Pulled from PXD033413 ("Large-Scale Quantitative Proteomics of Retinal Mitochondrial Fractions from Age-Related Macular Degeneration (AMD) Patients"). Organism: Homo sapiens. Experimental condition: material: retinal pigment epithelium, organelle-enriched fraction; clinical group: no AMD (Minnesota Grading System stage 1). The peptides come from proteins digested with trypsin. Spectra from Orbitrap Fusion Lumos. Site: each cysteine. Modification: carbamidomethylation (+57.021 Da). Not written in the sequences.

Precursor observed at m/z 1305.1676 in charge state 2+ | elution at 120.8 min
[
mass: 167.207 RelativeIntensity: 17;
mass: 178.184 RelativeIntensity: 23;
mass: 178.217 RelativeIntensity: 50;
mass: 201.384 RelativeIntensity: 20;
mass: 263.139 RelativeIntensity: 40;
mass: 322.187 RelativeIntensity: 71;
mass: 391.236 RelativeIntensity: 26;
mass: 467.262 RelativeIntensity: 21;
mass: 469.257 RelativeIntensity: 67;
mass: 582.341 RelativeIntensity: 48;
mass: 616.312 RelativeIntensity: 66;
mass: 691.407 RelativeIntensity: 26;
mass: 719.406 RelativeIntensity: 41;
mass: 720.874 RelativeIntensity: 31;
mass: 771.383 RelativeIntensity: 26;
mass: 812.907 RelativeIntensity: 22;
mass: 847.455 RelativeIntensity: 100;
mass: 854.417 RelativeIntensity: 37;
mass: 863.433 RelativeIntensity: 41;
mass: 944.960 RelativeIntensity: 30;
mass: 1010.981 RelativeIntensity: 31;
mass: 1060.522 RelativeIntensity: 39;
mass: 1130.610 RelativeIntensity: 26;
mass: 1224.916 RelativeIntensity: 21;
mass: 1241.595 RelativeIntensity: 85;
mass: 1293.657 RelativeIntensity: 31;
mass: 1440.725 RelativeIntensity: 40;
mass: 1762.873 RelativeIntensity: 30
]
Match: AIHFIHQPWYFTTTYNVVKPF 0.99
PTMs: none; Elemental formula: C130H177N29O29; Calculated monoisotopic mass: 2608.3267 Da; Matched intensity: 69%; Backbone bonds with an ion: 13 of 20; Organism: Homo sapiens; Stretches of unproven order: A1-H3, P8-W9, T13-N16, P20-F21
Explained peaks: 847.455 [b7] | 322.187 [b3] | 469.257 [b4] | 582.341 [b5] | 719.406 [b6] | 863.433 [b14-H2O++] | 263.139 [y2] | 1440.725 [b11] | 1060.522 [b17++] | 1010.981 [b16++] | 720.874 [b11++] | 1293.657 [b10] | 944.960 [b15-H2O++] | 1762.873 [y14] | 691.407 [a6] | 1130.610 [b9] | 391.236 [y3] | 771.383 [b12++] | 812.907 [b13-H2O++]